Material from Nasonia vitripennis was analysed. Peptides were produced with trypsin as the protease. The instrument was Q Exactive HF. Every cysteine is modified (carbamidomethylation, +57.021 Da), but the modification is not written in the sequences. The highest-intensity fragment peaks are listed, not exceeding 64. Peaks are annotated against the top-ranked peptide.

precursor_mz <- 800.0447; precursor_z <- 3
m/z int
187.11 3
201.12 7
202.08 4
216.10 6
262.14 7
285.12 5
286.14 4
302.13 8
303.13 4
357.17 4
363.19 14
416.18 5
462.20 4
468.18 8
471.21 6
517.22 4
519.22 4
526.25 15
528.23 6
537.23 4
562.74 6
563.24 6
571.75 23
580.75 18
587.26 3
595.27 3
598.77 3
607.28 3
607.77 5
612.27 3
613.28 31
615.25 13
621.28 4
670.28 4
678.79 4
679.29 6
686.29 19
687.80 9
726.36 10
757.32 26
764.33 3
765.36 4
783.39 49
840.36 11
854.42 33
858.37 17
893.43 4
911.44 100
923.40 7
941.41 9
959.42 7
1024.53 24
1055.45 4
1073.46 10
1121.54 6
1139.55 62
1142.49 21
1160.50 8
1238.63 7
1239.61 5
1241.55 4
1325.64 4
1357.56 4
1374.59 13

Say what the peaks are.
262.14 y2 +DK | 363.19 y3 +T | 526.25 y4 +Y | 613.28 y5 +S | 726.36 y6 +L | 783.39 y7 +G | 854.42 y8 +A | 911.44 y9 +G | 1024.53 y10 +L | 1139.55 y11 +D | 1238.63 y12 +V | 1325.64 y13 +S | 468.18 b4 | 615.25 b5 +F | 686.29 b6 +A | 757.32 b7 +A | 858.37 b8 +T | 959.42 b9 +T | 1073.46 b10 +N | 537.23 b10++ | 1160.50 b11 +S | 580.75 b11++ | 1374.59 b13 +VD | 687.80 b13++ | 595.27 y5-H2O | 1121.54 y11-H2O | 840.36 b8-H2O | 941.41 b9-H2O | 471.21 b9-H2O++ | 1055.45 b10-H2O | 528.23 b10-H2O++ | 1142.49 b11-H2O | 571.75 b11-H2O++ | 1241.55 b12-H2O | 621.28 b12-H2O++ | 1357.56 b13-NH3 | 678.79 b13-H2O++ | 679.29 b13-NH3++ | 764.33 b15-NH3++ | 303.13 a3 | 587.26 a5 | 187.11 SV internal | 201.12 LS internal | 202.08 NS internal | 216.10 TN internal | 286.14 DLG internal | 302.13 SVD internal | 357.17 DLGA internal | 416.18 NSVD internal

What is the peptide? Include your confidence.
  SDQHFAATTNSVDLGAGLSYTDK (99%)

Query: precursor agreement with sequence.
Computed m/z 800.0434, giving +1.6 ppm error.